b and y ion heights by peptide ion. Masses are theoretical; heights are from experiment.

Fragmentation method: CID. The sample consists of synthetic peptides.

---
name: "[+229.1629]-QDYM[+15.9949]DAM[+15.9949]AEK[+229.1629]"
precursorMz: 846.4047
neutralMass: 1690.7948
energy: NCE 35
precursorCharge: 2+
mzs: [358.229, 376.276, 473.256, 505.318, 576.355, 636.319, 783.354, 794.428, 898.381, 909.455, 969.419, 1219.554, 1316.534, 1334.581]
intensities: [2, 6, 13, 2, 2, 2, 100, 16, 16, 1, 1, 6, 3, 2]
assignment: ["b1", "y1", "b2", "y2", "y3", "b3", "b4", "y5", "b5", "y6", "b6", "y8", "b9", "y9"]

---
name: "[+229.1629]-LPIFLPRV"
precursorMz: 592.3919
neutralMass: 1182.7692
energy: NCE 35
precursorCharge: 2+
mzs: [316.200, 343.254, 371.240, 484.324, 533.852, 553.391, 631.393, 700.460, 744.477, 813.544, 841.529]
intensities: [2, 42, 3, 2, 15, 3, 4, 10, 2, 19, 100]
assignment: ["y5^2", "b1", "y3", "y4", "b7^2", "b3", "y5", "b4", "y6", "b5", "y7"]

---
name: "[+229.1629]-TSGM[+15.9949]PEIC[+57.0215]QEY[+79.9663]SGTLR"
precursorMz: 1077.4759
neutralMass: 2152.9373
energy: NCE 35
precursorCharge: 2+
mzs: [331.218, 418.250, 446.272, 475.271, 517.221, 533.304, 622.307, 718.300, 719.360, 766.826, 776.334, 840.344, 848.402, 905.376, 912.371, 961.486, 1033.435, 1121.517, 1193.466, 1249.575, 1306.550, 1378.618, 1435.592, 1532.645, 1621.648, 1679.681, 1736.702, 1823.734, 1866.749, 1979.833]
intensities: [9, 15, 4, 28, 2, 11, 55, 4, 4, 6, 28, 1, 27, 8, 2, 34, 9, 12, 17, 11, 36, 25, 8, 100, 7, 6, 14, 9, 2, 8]
assignment: ["b1", "b2", "y4", "b3", "y8^2", "y5", "b4", "y11^2", "b5", "y12^2", "y6", "y13^2", "b6", "y7", "y15^2", "b7", "y8", "b8", "y9", "b9", "y10", "b10", "y11", "y12", "b11", "y13", "y14", "y15", "b14", "b15"]

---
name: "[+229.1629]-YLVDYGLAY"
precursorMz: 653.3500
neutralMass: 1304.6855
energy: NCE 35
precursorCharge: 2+
mzs: [253.118, 586.287, 605.386, 701.314, 720.413, 883.476, 940.498, 1053.582, 1124.619]
intensities: [36, 7, 7, 7, 7, 14, 57, 100, 21]
assignment: ["y2", "y5", "b3", "y6", "b4", "b5", "b6", "b7", "b8"]

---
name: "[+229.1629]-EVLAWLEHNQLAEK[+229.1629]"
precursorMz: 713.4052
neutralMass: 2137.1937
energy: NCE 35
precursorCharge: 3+
mzs: [345.223, 359.213, 376.276, 458.281, 466.274, 505.318, 534.804, 571.365, 576.355, 599.325, 604.337, 642.402, 655.867, 661.359, 689.440, 725.388, 748.907, 781.930, 784.425, 817.498, 828.482, 840.967, 881.970, 890.501, 931.541, 941.566, 1068.600, 1070.608, 1197.642, 1207.667]
intensities: [4, 5, 31, 6, 1, 39, 40, 12, 100, 5, 53, 31, 8, 45, 77, 92, 3, 73, 5, 66, 35, 3, 27, 4, 42, 27, 6, 58, 23, 4]
assignment: ["y4^2", "b1", "y1", "b2", "y6^2", "y2", "y7^2", "b3", "y3", "y8^2", "b8^2", "b4", "y9^2", "b9^2", "y4", "b10^2", "y10^2", "b11^2", "y11^2", "y5", "b5", "y12^2", "b13^2", "y13^2", "y6", "b6", "y7", "b7", "y8", "b8"]

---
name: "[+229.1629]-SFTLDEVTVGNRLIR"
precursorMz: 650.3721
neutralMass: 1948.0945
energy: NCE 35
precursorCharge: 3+
mzs: [288.203, 317.202, 364.730, 401.287, 414.264, 464.271, 514.322, 557.388, 565.318, 578.844, 636.357, 678.402, 692.899, 728.453, 793.429, 816.957, 831.457, 922.472, 928.569, 1021.540, 1122.588]
intensities: [2, 2, 2, 4, 2, 4, 44, 2, 7, 100, 27, 6, 2, 2, 35, 8, 19, 19, 2, 4, 1]
assignment: ["y2", "b1", "y6^2", "y3", "y7^2", "b2", "y9^2", "y4", "b3", "y10^2", "y11^2", "b4", "y12^2", "y6", "b5", "y14^2", "b13^2", "b6", "y8", "b7", "b8"]

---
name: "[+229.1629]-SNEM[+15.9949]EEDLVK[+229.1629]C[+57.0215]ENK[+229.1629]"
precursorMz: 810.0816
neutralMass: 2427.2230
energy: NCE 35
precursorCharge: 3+
mzs: [568.829, 674.905, 732.418, 779.392, 969.963, 1080.435, 1136.650]
intensities: [10, 100, 10, 20, 10, 20, 30]
assignment: ["y5^2", "y7^2", "y8^2", "y4", "b12^2", "b7", "y5"]

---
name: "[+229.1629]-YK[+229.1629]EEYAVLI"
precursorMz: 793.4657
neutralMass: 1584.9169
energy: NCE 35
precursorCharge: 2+
mzs: [344.254, 415.292, 504.792, 586.324, 621.842, 671.376, 727.918, 1242.677, 1341.745]
intensities: [2, 4, 4, 7, 42, 100, 80, 2, 1]
assignment: ["y3", "y4", "b4^2", "b5^2", "b6^2", "b7^2", "b8^2", "b6", "b7"]

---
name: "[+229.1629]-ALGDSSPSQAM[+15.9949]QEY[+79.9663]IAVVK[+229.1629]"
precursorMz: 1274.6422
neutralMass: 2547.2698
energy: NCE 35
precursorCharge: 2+
mzs: [376.276, 414.291, 471.313, 475.344, 574.413, 586.340, 645.450, 673.372, 758.534, 760.404, 802.901, 857.457, 938.460, 944.489, 981.976, 1001.563, 1039.489, 1068.000, 1072.547, 1124.542, 1130.606, 1143.584, 1258.665, 1290.620, 1405.700, 1418.678, 1476.737, 1547.721, 1604.796, 1691.828, 1788.880, 1790.751, 1875.912, 1903.835, 1962.944, 1974.872]
intensities: [14, 5, 9, 29, 10, 100, 20, 13, 11, 38, 4, 6, 3, 7, 2, 15, 4, 6, 24, 11, 8, 31, 4, 5, 8, 6, 14, 11, 3, 9, 27, 7, 6, 9, 46, 11]
assignment: ["y1", "b2", "b3", "y2", "y3", "b4", "y4", "b5", "y5", "b6", "y11^2", "b7", "y14^2", "b8", "y15^2", "y6", "y16^2", "y17^2", "b9", "y18^2", "y7", "b10", "y8", "b11", "y9", "b12", "y10", "b13", "y11", "y12", "y13", "b14", "y14", "b15", "y15", "b16"]

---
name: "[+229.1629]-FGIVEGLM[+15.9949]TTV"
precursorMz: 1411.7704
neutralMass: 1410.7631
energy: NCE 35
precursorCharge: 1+
mzs: [434.260, 547.344, 646.413, 766.365, 775.455, 832.477, 865.434, 945.561, 1035.539, 1092.596, 1193.644, 1294.691]
intensities: [9, 29, 38, 1, 80, 40, 3, 100, 2, 45, 42, 45]
assignment: ["b2", "b3", "b4", "y7", "b5", "b6", "y8", "b7", "y10", "b8", "b9", "b10"]

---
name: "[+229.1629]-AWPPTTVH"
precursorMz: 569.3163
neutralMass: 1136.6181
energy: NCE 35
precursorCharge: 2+
mzs: [229.124, 255.145, 301.207, 356.193, 419.216, 457.241, 487.287, 554.293, 584.339, 651.346, 681.392, 782.440, 837.425, 883.488, 982.556]
intensities: [1, 10, 5, 7, 2, 3, 40, 24, 6, 24, 4, 12, 5, 27, 100]
assignment: ["y4^2", "y2", "b1", "y3", "y7^2", "y4", "b2", "y5", "b3", "y6", "b4", "b5", "y7", "b6", "b7"]

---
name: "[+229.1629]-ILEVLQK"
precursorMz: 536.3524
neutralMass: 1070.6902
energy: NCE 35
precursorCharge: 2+
mzs: [275.171, 343.254, 388.255, 456.338, 487.324, 585.381, 616.366, 684.449, 729.451, 797.533, 925.592]
intensities: [10, 13, 12, 6, 30, 56, 4, 100, 8, 91, 55]
assignment: ["y2", "b1", "y3", "b2", "y4", "b3", "y5", "b4", "y6", "b5", "b6"]

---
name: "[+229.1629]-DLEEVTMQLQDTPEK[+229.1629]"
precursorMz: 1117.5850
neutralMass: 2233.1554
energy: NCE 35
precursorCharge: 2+
mzs: [345.197, 376.276, 458.281, 505.318, 587.324, 602.371, 659.847, 703.419, 716.366, 815.435, 818.446, 888.948, 916.482, 945.490, 946.504, 1047.523, 1059.588, 1175.582, 1187.647, 1288.666, 1318.687, 1416.724, 1419.735, 1518.803, 1531.751, 1632.799, 1647.846, 1776.889, 1858.894, 1889.973]
intensities: [9, 20, 7, 5, 25, 58, 16, 100, 55, 48, 22, 2, 30, 2, 21, 22, 32, 47, 17, 29, 19, 18, 39, 14, 67, 17, 9, 4, 6, 5]
assignment: ["b1", "y1", "b2", "y2", "b3", "y3", "y9^2", "y4", "b4", "b5", "y5", "y13^2", "b6", "y14^2", "y6", "b7", "y7", "b8", "y8", "b9", "y9", "b10", "y10", "y11", "b11", "b12", "y12", "y13", "b14", "y14"]

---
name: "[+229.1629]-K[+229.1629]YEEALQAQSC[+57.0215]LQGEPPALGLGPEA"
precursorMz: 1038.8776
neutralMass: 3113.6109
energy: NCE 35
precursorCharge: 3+
mzs: [373.172, 543.277, 596.853, 656.361, 660.882, 696.400, 760.430, 803.946, 883.961, 921.504, 940.503, 1004.532, 1008.577, 1097.564, 1107.568, 1146.091, 1230.136, 1235.627, 1286.678, 1315.188, 1371.730, 1400.241]
intensities: [2, 3, 1, 3, 2, 2, 4, 2, 2, 36, 4, 8, 3, 100, 4, 1, 10, 1, 22, 5, 24, 13]
assignment: ["y4", "y6", "b6^2", "y7", "b7^2", "b8^2", "b9^2", "b10^2", "b11^2", "y10", "b12^2", "b13^2", "b4", "b15^2", "y12", "b16^2", "b18^2", "y13", "b19^2", "b20^2", "b21^2", "b22^2"]